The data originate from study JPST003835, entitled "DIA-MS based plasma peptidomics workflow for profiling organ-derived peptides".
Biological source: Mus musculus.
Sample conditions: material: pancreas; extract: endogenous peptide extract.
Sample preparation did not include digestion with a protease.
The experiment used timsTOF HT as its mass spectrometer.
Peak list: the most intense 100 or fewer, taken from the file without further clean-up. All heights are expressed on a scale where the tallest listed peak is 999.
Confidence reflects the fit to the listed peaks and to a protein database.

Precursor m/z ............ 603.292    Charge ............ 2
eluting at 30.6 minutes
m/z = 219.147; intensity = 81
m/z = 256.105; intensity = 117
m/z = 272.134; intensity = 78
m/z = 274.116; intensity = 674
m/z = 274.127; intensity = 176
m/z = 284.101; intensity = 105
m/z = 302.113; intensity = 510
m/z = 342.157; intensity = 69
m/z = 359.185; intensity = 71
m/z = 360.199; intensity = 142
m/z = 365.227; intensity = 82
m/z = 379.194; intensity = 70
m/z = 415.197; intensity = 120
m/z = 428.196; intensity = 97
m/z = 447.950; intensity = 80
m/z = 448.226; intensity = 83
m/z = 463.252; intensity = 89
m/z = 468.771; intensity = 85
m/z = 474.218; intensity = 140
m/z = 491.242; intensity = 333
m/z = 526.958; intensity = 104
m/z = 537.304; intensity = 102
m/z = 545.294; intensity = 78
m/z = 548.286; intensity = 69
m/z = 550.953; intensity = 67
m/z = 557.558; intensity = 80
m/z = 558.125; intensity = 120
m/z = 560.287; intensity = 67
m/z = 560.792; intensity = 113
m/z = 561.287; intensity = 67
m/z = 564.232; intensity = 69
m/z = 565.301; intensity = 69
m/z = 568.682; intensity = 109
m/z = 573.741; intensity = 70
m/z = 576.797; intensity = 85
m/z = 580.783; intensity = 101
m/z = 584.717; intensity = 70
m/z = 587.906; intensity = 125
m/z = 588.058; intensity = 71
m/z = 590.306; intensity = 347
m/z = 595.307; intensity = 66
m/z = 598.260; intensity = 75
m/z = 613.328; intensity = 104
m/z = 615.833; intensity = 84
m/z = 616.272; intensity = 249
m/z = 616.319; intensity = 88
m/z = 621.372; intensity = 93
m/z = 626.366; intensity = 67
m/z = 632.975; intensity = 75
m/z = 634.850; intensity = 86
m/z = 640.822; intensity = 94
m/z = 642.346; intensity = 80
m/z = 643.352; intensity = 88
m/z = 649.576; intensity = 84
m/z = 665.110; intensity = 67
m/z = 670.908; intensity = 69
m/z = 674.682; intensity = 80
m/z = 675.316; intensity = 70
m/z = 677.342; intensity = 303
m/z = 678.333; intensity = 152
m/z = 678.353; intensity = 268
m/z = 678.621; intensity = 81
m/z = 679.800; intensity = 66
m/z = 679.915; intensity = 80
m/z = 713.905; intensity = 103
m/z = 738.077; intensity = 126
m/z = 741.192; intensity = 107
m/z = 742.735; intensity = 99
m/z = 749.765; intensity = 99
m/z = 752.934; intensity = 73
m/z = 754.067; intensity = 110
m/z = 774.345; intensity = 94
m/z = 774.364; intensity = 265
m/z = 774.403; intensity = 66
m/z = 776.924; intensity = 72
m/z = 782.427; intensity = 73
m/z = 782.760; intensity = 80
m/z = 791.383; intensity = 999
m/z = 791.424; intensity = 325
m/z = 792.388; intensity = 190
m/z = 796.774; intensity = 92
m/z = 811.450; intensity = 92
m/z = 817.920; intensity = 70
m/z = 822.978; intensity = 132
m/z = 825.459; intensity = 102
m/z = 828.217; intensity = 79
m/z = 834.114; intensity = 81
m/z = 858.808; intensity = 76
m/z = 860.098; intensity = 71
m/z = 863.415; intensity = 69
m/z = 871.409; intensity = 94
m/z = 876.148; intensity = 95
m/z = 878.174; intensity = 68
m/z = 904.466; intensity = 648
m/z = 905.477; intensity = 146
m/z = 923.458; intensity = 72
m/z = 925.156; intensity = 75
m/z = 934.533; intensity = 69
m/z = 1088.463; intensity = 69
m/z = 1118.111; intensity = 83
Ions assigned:
272.13 y2-NH3
274.12 a2
284.10 b2-H2O
302.11 b2
359.19 int(MAR)
360.20 y3
415.20 b3
491.24 y4
590.31 y5
598.26 b5-H2O
616.27 b5
677.34 y6
791.38 y7
792.39 y7 isotope
904.47 y8
905.48 y8 isotope
Best match: DWINSVMARN
Certainty: secure
Monoisotopic mass: 1204.5659 Da
Intensity explained: 39%
Bond coverage: 6 of 9
Organism: Mus musculus
Observed mass: 1204.569 Da
Stretches of unproven order: D1-W2, A8-N10